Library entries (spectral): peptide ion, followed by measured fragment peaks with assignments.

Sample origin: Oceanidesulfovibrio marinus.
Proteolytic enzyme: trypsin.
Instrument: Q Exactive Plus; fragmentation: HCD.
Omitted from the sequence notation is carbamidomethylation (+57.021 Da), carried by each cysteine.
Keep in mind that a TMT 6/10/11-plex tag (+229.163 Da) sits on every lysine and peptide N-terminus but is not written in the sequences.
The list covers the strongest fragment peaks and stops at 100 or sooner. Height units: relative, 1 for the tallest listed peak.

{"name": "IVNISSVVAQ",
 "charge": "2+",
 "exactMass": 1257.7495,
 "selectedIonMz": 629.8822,
 "peak_mz": [147.0763,218.1134,825.5027,843.5132,230.1699,942.5817,556.3652,110.0715,404.2494,175.1188,376.2747,201.0868,777.3962,335.2277,120.0810,1041.6504,669.4476,924.5701,410.1665,413.2545,226.1183,256.1440,369.7389,136.0756,462.7888,343.2537,848.4341,442.3220,756.4822,585.3553,890.4929,159.0915,353.1084,698.4393,648.3557,700.8887,602.3853,686.8915,248.1803,529.3536,115.0868,808.4321,620.3593,577.3172,282.1806,220.1523,102.0553,389.1819,457.2958,378.7444,393.1397,101.0713,317.1816,377.2380,914.5878,430.2512,651.3539,1112.6881,490.3191,104.0532,531.3110,169.0969,411.2425,475.3434,171.1127,820.4399,304.1422,315.2595,313.1138,738.4689,696.8928,184.0605,704.4495,488.2503,789.4316,183.1491,719.4299,641.4545,211.1440,867.5175,200.1024,417.2489,261.1232,528.3355,464.2706,607.3677,907.5031,754.5009,437.2132,329.2384,669.3771,359.2122,227.1023,332.1602,603.4041,143.1179,400.2756,158.0923,187.1077,198.1236],
 "intensity": [1.00,0.81,0.53,0.39,0.38,0.36,0.35,0.31,0.31,0.26,0.25,0.25,0.22,0.22,0.22,0.21,0.21,0.20,0.20,0.18,0.18,0.17,0.17,0.17,0.15,0.14,0.13,0.13,0.13,0.12,0.12,0.11,0.11,0.10,0.09,0.09,0.09,0.09,0.08,0.08,0.08,0.08,0.08,0.07,0.07,0.07,0.07,0.07,0.07,0.07,0.07,0.07,0.07,0.07,0.07,0.06,0.06,0.06,0.06,0.06,0.06,0.05,0.05,0.05,0.05,0.05,0.05,0.05,0.05,0.05,0.05,0.05,0.05,0.05,0.04,0.04,0.04,0.04,0.04,0.04,0.04,0.04,0.04,0.04,0.04,0.04,0.04,0.04,0.04,0.04,0.04,0.04,0.04,0.04,0.04,0.04,0.04,0.04,0.04,0.04],
 "annotation": ["y1","y2","b6-H2O","b6","tag ion","b7","b3","","","","","y2-NH3","","","","b8","b4","b7-H2O","","","","","","","","b1","","b2","b5","","","","","","","","","","","","","","","","","","","","","","","Imm-Q","y3","","a7","","","b9","","","","","","","","","","a1","","b5-H2O","","","","","","","","a4","","","y2-H2O","","","","","","","","","","","","","","","","","","",""]}
Conf.: 99%

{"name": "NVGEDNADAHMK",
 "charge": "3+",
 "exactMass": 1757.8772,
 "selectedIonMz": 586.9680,
 "peak_mz": [110.0716,507.3161,376.2753,322.6908,416.2247,488.2640,166.0533,248.1806,759.3540,358.2085,230.1701,786.4192,1044.4792,744.3730,644.3754,1115.5160,209.1031,175.1189,629.3454,443.2812,580.9627,791.4243,802.9081,344.2130,136.0757,802.4056,692.3596,581.9786,626.7915,858.4144,277.0850,715.4115,612.7932,559.3286,500.3023,757.3836,801.8938,465.2295,415.7226,830.4388,169.0970,788.4263,675.3975,508.2648,801.3836,406.7321,763.4277,141.1022,213.0868,878.4565,547.2726,554.8086,555.2725,387.1673,458.2804,382.1259,181.1082,558.3087,603.7877,742.3788,340.6914,472.2725,509.3150,158.0925,269.1061,358.2284,487.2726,192.0767,635.3347,230.0770,659.3815,748.8769,375.2725,220.7563,186.0877,429.7104,949.4804,929.4498,793.8926,328.0948,560.3151,295.0951,567.9721,748.3795,637.8376,102.0552,272.1712,1006.4974,451.2414,514.2311,220.3616,506.3133,556.7751,157.1326,330.2332,415.2862,301.1291,220.7682,166.0607,416.1405],
 "intensity": [1.00,0.97,0.70,0.69,0.67,0.67,0.45,0.42,0.41,0.38,0.36,0.35,0.35,0.28,0.27,0.25,0.19,0.19,0.19,0.17,0.17,0.16,0.16,0.15,0.14,0.14,0.13,0.13,0.12,0.12,0.11,0.11,0.11,0.10,0.10,0.10,0.10,0.10,0.09,0.09,0.09,0.09,0.08,0.08,0.07,0.07,0.07,0.07,0.07,0.07,0.07,0.06,0.06,0.06,0.06,0.06,0.05,0.05,0.05,0.05,0.05,0.05,0.05,0.05,0.05,0.05,0.05,0.05,0.05,0.04,0.04,0.04,0.04,0.04,0.04,0.04,0.04,0.04,0.04,0.04,0.04,0.04,0.04,0.04,0.04,0.04,0.04,0.04,0.04,0.03,0.03,0.03,0.03,0.03,0.03,0.03,0.03,0.03,0.03,0.03],
 "annotation": ["Imm-H","y2","y1","y3²⁺","","","","","","y4²⁺","tag ion","","b8","b5","y3","b9","int(AH)","","b4","b2","precursor-H2O³⁺","","","b1","","","","","b10²⁺","b6","","y4","","","b3","","","","y5²⁺","y5","","","","y7²⁺","","","","","","","","","","","","","int(AH-CO)","","","","","","","int(NA-CO)","int(HM)","","","","","int(DN)","","","","","int(NA)","","","b7","","","","","","","","Imm-E","","","y6²⁺","","","","y8-H2O²⁺","","","a2","","","","int(GEDN)"]}
Conf.: 99%

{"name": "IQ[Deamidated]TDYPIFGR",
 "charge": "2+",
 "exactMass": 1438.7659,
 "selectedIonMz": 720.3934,
 "peak_mz": [230.1699,752.4083,688.3705,343.2536,299.1594,398.2279,315.2589,175.1187,709.3622,1282.6234,851.4331,469.2649,376.2749,490.3220,369.2243,1042.5326,1096.6078,472.2958,136.0755,200.0916,971.4926,1281.7289,1283.6536,836.4540,707.4131,362.1816,1097.5082,1061.5720,732.4490,949.5419,120.0807,606.3633,603.4061,176.1594,589.3445,158.0923,808.4310,1284.7540,968.4830,698.3754,1280.7385,1141.5996,711.3827,215.1134,710.9266,505.3182,172.0968,1285.6566,175.1561,1098.5284,1209.6913,334.1758,232.1401,180.1019,211.1440,697.9175,183.1493,403.2129,1265.6588,352.1985,379.2088,112.0871,188.1593,180.0925,867.4363,1097.6398,735.3807,473.3297,355.1843,173.1499,698.8864,850.4304,572.3193,948.4850,752.3304,1208.6472,687.3711,529.3170,270.1813,248.1809,1210.5964,462.3289,229.1664,833.4999,386.1851,575.4121,110.0716,179.9780,358.2112,934.5457,180.2269,364.1261,1036.5339,616.3862,199.1444,230.1563,301.6696,115.0866,688.4379,1033.5679],
 "intensity": [1.00,0.93,0.87,0.62,0.60,0.36,0.35,0.35,0.31,0.29,0.26,0.25,0.25,0.24,0.24,0.22,0.20,0.18,0.18,0.18,0.17,0.16,0.16,0.16,0.16,0.15,0.13,0.13,0.13,0.13,0.12,0.12,0.12,0.11,0.11,0.11,0.10,0.10,0.09,0.08,0.08,0.08,0.07,0.07,0.07,0.07,0.06,0.06,0.06,0.06,0.06,0.06,0.06,0.05,0.05,0.05,0.05,0.05,0.05,0.05,0.05,0.04,0.04,0.04,0.04,0.04,0.04,0.04,0.04,0.04,0.04,0.04,0.04,0.04,0.04,0.04,0.03,0.03,0.03,0.03,0.03,0.03,0.03,0.03,0.03,0.03,0.03,0.03,0.03,0.03,0.03,0.03,0.03,0.03,0.03,0.03,0.03,0.03,0.03,0.03],
 "annotation": ["tag ion","y6","b4","b1","","","a1","y1","","","b5","","","","","","","b2","Imm-Y","","","","","","","y3-NH3","","b7","","","Imm-F","","","","y5","y1-NH3","","","y8","","","","precursor-H2O²⁺","y2-NH3","","","","","","","","","y2","","","","","","b9","","y3","Imm-R-NH3","","","y7","","y6-NH3","","","","","","y5-NH3","b6","","b8","","","","","","","","","","","","","int(PIF)","","","","","","","","","","",""]}
Conf.: 99%

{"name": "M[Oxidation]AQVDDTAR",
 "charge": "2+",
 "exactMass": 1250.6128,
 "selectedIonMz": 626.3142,
 "peak_mz": [594.3157,593.7728,347.2036,175.1190,462.2303,841.4255,726.3990,592.7737,230.1703,551.7891,580.8026,220.1593,593.8165,875.4238,158.0927,1030.5089,905.4272,618.8033,790.3975,512.3033,229.1297,611.3712,585.3091,377.2055,313.2070,958.4595,1029.4983,572.3020],
 "intensity": [1.00,0.17,0.13,0.12,0.07,0.06,0.05,0.04,0.04,0.03,0.03,0.03,0.03,0.02,0.02,0.02,0.02,0.02,0.02,0.01,0.01,0.01,0.01,0.01,0.01,0.01,0.01,0.01],
 "annotation": ["precursor-CH4SO²⁺","","y3","y1","y4","b6-CH4SO","b5-CH4SO","","tag ion","","","","","y8","y1-NH3","","b6","","b5","b3-CH4SO","y2-NH3","b4-CH4SO","","b1","","","",""]}
Conf.: 99%